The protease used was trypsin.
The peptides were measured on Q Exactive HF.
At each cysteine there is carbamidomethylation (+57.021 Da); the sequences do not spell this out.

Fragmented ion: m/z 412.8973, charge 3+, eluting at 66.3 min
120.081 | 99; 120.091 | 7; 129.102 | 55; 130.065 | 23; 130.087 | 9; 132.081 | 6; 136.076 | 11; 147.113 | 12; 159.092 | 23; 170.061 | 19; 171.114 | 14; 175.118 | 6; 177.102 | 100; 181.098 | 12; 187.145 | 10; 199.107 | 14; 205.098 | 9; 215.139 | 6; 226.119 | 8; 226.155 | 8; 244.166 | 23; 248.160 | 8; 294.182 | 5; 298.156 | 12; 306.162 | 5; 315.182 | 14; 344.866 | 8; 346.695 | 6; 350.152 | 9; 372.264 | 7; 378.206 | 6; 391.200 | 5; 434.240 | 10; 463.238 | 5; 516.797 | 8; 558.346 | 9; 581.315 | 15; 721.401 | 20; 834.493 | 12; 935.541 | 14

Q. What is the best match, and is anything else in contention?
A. GFPTLYWKPK, probability 0.99

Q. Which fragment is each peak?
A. immonium F = 120.081 | y1-H2O+ = 129.102 | y1-NH3+ = 130.087 | immonium Y = 136.076 | y1+ = 147.113 | immonium W = 159.092 | internal PT-CO = 171.114 | a2+ = 177.102 | internal PT-H2O = 181.098 | internal TL-CO = 187.145 | internal PT = 199.107 | b2+ = 205.098 | internal TL = 215.139 | y2-H2O+ = 226.155 | y2+ = 244.166 | internal WK = 315.182 | y8+++ = 344.866 | internal YW = 350.152 | y3+ = 372.264 | internal TLY = 378.206 | internal LYW = 463.238 | y8++ = 516.797 | y4+ = 558.346 | y5+ = 721.401 | y6+ = 834.493 | y7+ = 935.541